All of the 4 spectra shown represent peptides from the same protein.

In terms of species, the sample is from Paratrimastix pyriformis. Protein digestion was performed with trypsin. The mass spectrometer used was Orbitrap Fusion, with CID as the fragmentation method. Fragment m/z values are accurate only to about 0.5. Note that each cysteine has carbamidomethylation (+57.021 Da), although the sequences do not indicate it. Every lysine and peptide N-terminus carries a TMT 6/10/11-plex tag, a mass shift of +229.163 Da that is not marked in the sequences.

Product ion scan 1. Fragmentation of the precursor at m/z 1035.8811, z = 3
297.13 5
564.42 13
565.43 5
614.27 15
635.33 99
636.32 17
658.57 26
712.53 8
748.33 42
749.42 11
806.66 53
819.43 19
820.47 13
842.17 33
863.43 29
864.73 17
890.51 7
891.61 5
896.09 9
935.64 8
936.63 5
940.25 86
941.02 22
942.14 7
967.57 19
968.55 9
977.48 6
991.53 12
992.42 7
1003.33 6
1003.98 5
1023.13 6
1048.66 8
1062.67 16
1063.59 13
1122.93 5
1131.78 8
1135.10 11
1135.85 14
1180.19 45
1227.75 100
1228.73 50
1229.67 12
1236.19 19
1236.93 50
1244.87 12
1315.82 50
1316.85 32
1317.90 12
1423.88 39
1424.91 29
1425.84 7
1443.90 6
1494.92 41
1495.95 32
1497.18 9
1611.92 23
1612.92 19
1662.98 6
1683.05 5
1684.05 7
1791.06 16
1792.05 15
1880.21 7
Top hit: AGEM[Oxidation]TQPAPVPVAPAQPGVATAALPSFER (confident, 99%)
Matched peaks:
635.33,y5
636.32,y5 M+1
658.57,y13++
712.53,b12++
748.33,y6
749.42,y6 M+1
806.66,y16++
819.43,y7
842.17,y17++
863.43,b6
890.51,y8
896.09,b16++
935.64,b17-H2O++
940.25,y19++
991.53,y9
992.42,y9 M+1
1062.67,y10
1063.59,y10 M+1
1135.10,b22-H2O++
1227.75,b10
1228.73,b10 M+1
1236.19,b24++
1236.93,y25++
1315.82,y13
1316.85,y13 M+1
1423.88,b12
1424.91,b12 M+1
1443.90,y14
1494.92,b13
1495.95,b13 M+1
1611.92,y16
1612.92,y16 M+1
1662.98,b15
1683.05,y17
1684.05,y17 M+1
1791.06,b16
1792.05,b16 M+1

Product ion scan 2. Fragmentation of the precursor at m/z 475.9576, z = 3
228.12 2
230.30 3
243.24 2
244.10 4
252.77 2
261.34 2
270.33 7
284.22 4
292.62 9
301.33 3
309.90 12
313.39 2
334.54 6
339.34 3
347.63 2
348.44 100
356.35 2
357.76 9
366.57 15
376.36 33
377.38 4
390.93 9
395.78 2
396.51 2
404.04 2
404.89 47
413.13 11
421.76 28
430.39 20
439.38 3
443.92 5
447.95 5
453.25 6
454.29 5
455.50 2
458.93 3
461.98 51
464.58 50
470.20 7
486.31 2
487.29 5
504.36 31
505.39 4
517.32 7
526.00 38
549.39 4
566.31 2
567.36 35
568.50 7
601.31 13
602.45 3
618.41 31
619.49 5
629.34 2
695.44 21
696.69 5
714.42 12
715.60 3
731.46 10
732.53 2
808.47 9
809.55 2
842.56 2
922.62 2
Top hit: HSIQLNQK (confident, 99%)
Matched peaks:
252.77,y2++
284.22,b3++
309.90,y3++
348.44,b4++
366.57,y4++
376.36,y1
377.38,y1 M+1
404.89,b5++
430.39,y5++
461.98,b6++
504.36,y2
505.39,y2 M+1
526.00,b7++
549.39,b3-H2O
567.36,b3
568.50,b3 M+1
601.31,y3-NH3
602.45,y3-NH3 M+1
618.41,y3
619.49,y3 M+1
695.44,b4
714.42,y4-NH3
715.60,y4-NH3 M+1
731.46,y4
732.53,y4 M+1
808.47,b5
809.55,b5 M+1
922.62,b6

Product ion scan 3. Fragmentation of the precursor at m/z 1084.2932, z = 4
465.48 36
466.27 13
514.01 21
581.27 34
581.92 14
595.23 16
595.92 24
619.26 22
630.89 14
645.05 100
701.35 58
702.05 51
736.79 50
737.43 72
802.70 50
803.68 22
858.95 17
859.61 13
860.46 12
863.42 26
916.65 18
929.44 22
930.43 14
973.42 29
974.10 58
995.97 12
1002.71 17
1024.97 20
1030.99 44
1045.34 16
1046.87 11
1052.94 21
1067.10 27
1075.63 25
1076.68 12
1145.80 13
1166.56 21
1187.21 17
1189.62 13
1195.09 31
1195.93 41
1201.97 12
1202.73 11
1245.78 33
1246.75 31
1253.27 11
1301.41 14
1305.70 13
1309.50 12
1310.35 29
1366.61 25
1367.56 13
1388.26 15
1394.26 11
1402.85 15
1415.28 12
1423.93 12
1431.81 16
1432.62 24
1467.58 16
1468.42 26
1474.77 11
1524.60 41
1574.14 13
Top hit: KNNNPYVLAMLNDGTINYDHNNDGLTNQLGGCVAR (confident, 99%)
Matched peaks:
465.48,b4++
514.01,b5++
595.23,b6++ or y11++
619.26,y6
645.05,b7++
701.35,b2 or b8++
737.43,b9++
802.70,b10++
858.95,b11++
863.42,y16++
929.44,b4
930.43,b4 M+1
973.42,b13++
1002.71,y18++
1075.63,y10
1076.68,y10 M+1
1166.56,y21++ or b17++
1189.62,b6
1195.09,y22++
1245.78,y12
1246.75,y12 M+1
1309.50,y24++
1366.61,y25++
1431.81,y26++
1467.58,y27++
1474.77,y14
1574.14,b24++

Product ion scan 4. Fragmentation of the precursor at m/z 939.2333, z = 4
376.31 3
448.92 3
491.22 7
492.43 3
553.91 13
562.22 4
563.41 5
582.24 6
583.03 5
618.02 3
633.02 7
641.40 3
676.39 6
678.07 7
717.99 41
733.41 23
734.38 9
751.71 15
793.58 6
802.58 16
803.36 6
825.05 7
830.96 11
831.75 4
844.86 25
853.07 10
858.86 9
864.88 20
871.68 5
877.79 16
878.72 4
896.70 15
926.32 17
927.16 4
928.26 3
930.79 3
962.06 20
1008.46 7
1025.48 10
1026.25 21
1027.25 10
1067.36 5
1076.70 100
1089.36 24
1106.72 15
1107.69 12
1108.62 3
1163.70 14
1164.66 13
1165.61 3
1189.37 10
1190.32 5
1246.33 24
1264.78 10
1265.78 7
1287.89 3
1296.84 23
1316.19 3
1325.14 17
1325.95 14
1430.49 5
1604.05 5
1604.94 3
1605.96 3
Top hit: AAGGRPPGADGFAFWYAQTPEITGPIYGNADK (confident, 99%)
Matched peaks:
376.31,y1
448.92,y6++
491.22,y2
553.91,y8++
562.22,y3
633.02,y10++
676.39,y4
678.07,b13++
717.99,b19+++
733.41,y5
734.38,y5 M+1
751.71,b14++
802.58,y13++
844.86,b15++
853.07,y14++
896.70,y6
926.32,b16++
1106.72,y8
1107.69,y8 M+1
1163.70,y9
1164.66,y9 M+1
1189.37,b21++
1264.78,y10
1325.14,b24++
1604.05,y13
1604.94,y13 M+1

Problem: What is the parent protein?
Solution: L-type lectin-like domain-containing protein (PAPYR_3401, A0ABQ8URN2).

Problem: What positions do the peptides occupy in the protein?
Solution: AAGGRPPGADGFAFWYAQTPEITGPIYGNADK (98-129), KNNNPYVLAMLNDGTINYDHNNDGLTNQLGGCVAR (145-179), AGEMTQPAPVPVAPAQPGVATAALPSFER (261-289), HSIQLNQK (451-458).

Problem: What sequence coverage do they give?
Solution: 21% (104 of 502 residues).